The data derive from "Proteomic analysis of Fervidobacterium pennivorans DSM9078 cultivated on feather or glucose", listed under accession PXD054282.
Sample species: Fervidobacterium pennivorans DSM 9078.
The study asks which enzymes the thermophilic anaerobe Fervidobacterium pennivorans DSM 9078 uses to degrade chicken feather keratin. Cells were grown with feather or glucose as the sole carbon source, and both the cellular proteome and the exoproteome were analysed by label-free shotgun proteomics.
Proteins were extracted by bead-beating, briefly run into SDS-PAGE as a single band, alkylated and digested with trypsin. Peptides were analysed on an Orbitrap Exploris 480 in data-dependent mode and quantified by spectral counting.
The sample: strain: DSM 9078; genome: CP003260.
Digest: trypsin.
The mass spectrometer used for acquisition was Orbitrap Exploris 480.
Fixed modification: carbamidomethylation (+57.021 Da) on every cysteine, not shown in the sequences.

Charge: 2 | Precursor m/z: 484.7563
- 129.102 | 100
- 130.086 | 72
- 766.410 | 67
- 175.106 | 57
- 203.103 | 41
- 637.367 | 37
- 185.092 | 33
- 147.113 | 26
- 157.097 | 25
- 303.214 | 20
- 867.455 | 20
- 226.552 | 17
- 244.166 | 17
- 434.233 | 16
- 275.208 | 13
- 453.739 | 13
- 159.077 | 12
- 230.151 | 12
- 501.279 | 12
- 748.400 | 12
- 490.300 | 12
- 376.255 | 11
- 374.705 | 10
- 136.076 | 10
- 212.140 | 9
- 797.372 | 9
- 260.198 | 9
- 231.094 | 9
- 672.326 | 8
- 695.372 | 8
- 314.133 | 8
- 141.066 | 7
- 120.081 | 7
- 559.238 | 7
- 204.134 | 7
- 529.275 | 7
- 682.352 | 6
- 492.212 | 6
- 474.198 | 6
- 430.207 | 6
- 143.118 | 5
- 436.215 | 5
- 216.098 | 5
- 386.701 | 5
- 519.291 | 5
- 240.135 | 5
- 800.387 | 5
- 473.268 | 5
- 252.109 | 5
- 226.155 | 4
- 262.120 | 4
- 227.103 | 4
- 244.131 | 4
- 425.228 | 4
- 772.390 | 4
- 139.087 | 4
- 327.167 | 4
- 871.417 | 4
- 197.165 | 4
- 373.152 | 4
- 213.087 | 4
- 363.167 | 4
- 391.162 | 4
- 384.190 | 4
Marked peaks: 147.113 (y1), 275.208 (y2), 376.255 (y3), 490.300 (y4), 637.367 (y5), 766.410 (y6), 867.455 (y7), 434.233 (y7(2+)), 203.103 (b2), 129.102 (y1-H2O), 130.086 (y1-NH3), 473.268 (y4-NH3), 748.400 (y6-H2O), 374.705 (y6-H2O(2+)), 425.228 (y7-H2O(2+)), 185.092 (b2-H2O), 314.133 (b3-H2O), 175.106 (a2), 212.140 (TK-H2O internal), 216.098 (NT internal), 230.151 (TK internal), 262.120 (FN internal), 363.167 (FNT internal), 373.152 (EFN-H2O internal), 391.162 (EFN internal), 492.212 (TEFN internal), 120.081 (F immonium)
Assignment: TTEFNTKK [99%]
Chemical formula: C42H69N11O15
Error: +0.6 ppm
Explained intensity: 67%
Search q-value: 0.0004
Stretches of unproven order: none